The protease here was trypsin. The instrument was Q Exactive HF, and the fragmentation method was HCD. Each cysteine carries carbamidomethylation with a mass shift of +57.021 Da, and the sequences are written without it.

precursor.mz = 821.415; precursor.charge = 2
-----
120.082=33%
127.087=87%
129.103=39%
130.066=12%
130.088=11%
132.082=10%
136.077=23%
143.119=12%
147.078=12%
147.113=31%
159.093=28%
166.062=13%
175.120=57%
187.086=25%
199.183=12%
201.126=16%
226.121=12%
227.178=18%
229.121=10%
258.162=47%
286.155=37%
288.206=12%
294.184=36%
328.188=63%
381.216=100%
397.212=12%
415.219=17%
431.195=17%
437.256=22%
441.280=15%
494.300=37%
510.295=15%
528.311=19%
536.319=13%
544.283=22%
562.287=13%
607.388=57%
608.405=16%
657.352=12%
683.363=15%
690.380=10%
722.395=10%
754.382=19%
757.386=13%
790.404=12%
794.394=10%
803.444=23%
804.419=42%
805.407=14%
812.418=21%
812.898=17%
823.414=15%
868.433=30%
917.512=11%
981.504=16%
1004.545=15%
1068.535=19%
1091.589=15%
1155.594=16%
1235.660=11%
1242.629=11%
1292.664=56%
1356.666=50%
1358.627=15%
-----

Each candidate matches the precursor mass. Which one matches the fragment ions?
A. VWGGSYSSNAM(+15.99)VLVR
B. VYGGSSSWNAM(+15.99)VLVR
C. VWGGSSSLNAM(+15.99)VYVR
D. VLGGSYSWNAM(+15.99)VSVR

Pick C, VWGGSSSLNAM(+15.99)VYVR. How many b and y ions match? 5 for A, 2 for B, 12 for C and 1 for D.

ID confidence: confident
What each peak is: 175.120 is y1; 1292.664 is y13-CH4SO; 1356.666 is y13; 258.162 is a2; 286.155 is b2; 868.433 is y7; 159.093 is imm W; 136.077 is imm Y; 437.256 is y3; 754.382 is y6; 1068.535 is y9; 812.898 is precursor-NH3++; 1155.594 is y10; 981.504 is y8; 1091.589 is y10-CH4SO; 683.363 is y5; 536.319 is y4; 1242.629 is y11